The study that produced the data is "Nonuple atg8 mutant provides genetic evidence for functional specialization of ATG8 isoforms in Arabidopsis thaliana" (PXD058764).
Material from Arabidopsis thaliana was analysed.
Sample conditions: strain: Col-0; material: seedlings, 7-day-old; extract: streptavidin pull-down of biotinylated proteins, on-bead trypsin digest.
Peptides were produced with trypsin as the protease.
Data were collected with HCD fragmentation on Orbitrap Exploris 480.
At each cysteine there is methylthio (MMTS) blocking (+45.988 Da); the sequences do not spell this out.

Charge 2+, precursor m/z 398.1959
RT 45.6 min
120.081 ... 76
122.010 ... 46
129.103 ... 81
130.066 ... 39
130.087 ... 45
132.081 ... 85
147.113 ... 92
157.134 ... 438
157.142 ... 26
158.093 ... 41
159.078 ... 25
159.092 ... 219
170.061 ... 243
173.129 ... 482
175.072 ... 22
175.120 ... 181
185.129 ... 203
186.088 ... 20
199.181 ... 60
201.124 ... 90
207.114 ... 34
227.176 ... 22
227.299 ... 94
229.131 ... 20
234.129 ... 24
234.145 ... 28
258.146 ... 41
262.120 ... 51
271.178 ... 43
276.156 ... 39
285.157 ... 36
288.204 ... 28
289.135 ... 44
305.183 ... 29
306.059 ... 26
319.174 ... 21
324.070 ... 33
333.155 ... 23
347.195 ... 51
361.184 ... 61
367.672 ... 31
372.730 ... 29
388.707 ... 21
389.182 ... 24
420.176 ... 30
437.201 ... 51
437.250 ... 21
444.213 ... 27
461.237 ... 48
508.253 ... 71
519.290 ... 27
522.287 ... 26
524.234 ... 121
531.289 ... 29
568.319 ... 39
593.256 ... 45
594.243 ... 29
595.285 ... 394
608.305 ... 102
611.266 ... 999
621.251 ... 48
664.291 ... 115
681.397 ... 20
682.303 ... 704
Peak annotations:
m/z 157.134: a2
m/z 158.093: y1-NH3
m/z 159.078: int. AS
m/z 175.072: int. SS
m/z 175.120: y1
m/z 185.129: b2
m/z 271.178: y2-NH3
m/z 288.204: y2
m/z 306.059: int. SSC-H2O
m/z 324.070: int. SSC
m/z 420.176: y3-NH3
m/z 437.201: y3
m/z 524.234: y4
m/z 593.256: y5-H2O
m/z 594.243: y5-NH3
m/z 611.266: y5
m/z 664.291: y6-H2O
m/z 682.303: y6
Sequence: LASSCLR - very strong, 99%
Modifications: only the fixed ones
Chemical formula: C31H58N10O10S2
Theoretical neutral mass: 794.3779 Da
Precursor error: -0.8 ppm
Share of listed intensity explained: 50%
Backbone bonds with an ion: 6 of 6
Neutral mass: 794.377 Da